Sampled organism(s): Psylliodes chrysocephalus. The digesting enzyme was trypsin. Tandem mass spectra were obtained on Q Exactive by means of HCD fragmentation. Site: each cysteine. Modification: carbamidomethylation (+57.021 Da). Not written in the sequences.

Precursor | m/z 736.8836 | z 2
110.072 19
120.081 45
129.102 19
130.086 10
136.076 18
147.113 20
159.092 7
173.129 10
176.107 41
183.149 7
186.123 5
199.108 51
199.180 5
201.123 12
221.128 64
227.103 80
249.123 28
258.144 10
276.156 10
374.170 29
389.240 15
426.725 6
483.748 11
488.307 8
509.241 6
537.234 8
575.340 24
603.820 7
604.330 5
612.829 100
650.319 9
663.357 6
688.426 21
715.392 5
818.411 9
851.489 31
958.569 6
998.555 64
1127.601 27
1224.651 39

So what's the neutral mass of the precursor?
Mass (neutral) 1471.753 Da, computed as (m/z − 1.00728) × 2.

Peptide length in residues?
Residue count: 12.

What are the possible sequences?
FTPEFYLSVLEK
Confidence: 90%

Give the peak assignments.
120.081 = imm. F, 129.102 = y(1)-H2O, 130.086 = y(1)-NH3, 136.076 = imm. Y, 147.113 = y(1), 173.129 = int. LS-CO, 199.108 = int. TP, 201.123 = int. LS, 221.128 = a(2), 227.103 = int. PE, 249.123 = b(2), 258.144 = y(2)-H2O, 276.156 = y(2), 374.170 = int. PEF, 389.240 = y(3), 488.307 = y(4), 537.234 = int. PEFY, 575.340 = y(5), 603.820 = y(10)-H2O++, 612.829 = y(10)++, 650.319 = int. PEFYL, 663.357 = y(11)++, 688.426 = y(6), 851.489 = y(7), 998.555 = y(8), 1127.601 = y(9), 1224.651 = y(10)